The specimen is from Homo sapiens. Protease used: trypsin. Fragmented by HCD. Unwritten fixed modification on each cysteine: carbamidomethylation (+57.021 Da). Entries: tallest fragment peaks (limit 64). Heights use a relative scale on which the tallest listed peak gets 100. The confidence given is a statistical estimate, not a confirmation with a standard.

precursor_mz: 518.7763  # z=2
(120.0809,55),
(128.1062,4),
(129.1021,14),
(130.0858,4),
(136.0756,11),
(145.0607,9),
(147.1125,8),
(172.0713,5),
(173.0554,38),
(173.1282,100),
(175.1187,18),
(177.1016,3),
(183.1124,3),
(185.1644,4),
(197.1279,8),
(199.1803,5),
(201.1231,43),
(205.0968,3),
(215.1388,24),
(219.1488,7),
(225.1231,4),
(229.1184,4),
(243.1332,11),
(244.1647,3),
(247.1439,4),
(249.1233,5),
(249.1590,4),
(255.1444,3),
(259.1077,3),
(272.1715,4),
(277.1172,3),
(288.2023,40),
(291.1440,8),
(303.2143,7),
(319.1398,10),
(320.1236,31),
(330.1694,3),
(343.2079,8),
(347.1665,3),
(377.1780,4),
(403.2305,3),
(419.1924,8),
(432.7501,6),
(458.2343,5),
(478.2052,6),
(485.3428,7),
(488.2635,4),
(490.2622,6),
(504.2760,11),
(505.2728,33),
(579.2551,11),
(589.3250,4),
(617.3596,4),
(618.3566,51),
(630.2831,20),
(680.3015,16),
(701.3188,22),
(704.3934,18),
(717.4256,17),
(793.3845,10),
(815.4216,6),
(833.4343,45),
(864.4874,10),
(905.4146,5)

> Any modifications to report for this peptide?
Yes, this peptide carries carbamylation on the N-terminus.

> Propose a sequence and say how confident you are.
- (carb)-EFVISDRK	90%

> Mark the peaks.
147.1125: y1; 303.2143: y2; 505.2728: y4; 618.3566: y5; 717.4256: y6; 864.4874: y7; 432.7501: y7(2+); 173.0554: b1; 320.1236: b2; 419.1924: b3; 129.1021: y1-H2O; 130.0858: y1-NH3; 145.0607: a1; 120.0809: immonium F

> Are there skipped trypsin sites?
The enzyme failed to cut after R7, giving a count of 1.

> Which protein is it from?
Coactosin-like protein (COTL1, Q14019), residues 111 to 118.

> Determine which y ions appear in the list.
y1, y2, y4, y5, y6 and y7.